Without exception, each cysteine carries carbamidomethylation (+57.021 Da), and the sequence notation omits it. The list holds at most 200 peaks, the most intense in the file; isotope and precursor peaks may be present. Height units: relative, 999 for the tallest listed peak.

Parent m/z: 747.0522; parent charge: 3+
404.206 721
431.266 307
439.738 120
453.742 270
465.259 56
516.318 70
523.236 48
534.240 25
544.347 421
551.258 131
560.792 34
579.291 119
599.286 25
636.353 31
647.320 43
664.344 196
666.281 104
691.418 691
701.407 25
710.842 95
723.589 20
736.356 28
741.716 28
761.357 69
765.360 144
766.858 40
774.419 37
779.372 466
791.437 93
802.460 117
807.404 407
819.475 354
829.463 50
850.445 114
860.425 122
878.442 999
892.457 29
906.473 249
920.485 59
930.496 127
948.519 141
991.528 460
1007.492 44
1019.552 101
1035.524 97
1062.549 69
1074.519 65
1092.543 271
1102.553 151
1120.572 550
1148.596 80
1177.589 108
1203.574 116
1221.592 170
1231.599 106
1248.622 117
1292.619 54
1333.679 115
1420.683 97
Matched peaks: nothing assigned
Likeliest peptide: no peptide assigned
Observed mass: 2238.135 Da

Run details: The sample material stems from Arabidopsis thaliana. Sample conditions: strain: Col-0; time: 2.5 weeks growth; medium: soil, 16 hour photoperiod. The protein sample was treated with trypsin for digestion. Acquired on Q Exactive.